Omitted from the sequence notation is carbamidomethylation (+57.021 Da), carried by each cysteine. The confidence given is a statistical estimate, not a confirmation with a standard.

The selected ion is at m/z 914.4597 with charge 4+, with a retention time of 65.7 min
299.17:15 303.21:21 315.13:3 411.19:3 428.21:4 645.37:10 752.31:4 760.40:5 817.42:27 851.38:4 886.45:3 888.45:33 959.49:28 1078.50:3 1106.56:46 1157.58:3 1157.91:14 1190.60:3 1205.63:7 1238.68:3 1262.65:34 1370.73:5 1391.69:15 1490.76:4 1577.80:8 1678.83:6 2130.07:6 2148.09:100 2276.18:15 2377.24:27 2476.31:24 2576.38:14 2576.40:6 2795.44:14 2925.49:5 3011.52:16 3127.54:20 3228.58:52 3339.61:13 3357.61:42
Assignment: GQLETDSEGYVVTKPGTTLTSVEGVFAAGDVQDKR
Match probability: 0.99
Mods: none; Formula: C157H252N42O58; Mass error: +1.0 ppm; Backbone bonds with an ion: 21 of 34; Species: Sordaria macrospora; Order not fixed by the main ion series: G1-L3, T5-D6, S7-E8, G9-V11, P15-L19, V31-D33, K34-R35
Peaks accounted for: b3 (299.17), y2 (303.21), internal-AAGD (315.13), b4-NH3 (411.19), b4 (428.21), y5 (645.37), y6 (760.40), y7 (817.42), y8 (888.45), y9 (959.49), y10 (1106.56), y11 (1205.63), y12 (1262.65), y13 (1391.69), y14 (1490.76), y15 (1577.80), y16 (1678.83), y21-H2O (2130.07), y21 (2148.09), y22 (2276.18), y23 (2377.24), y24 (2476.31), y27 (2795.44), y29 (3011.52), y32-NH3 (3339.61)

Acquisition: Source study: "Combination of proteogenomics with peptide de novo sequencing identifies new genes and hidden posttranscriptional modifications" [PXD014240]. The sample derives from Sordaria macrospora. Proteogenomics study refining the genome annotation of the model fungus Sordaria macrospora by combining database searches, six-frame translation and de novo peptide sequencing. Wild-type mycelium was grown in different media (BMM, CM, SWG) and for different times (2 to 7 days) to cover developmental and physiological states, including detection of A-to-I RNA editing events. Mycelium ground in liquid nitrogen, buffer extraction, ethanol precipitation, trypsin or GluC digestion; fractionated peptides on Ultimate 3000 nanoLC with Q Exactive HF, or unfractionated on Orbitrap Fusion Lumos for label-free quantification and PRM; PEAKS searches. Recorded for this sample: strain: R19027 (wild type); genotype: wild type; genome: PRJNA391581; material: mycelium; time: 7 days; medium: BMM liquid medium; method: trypsin digestion, pH 8. Proteolysis: trypsin.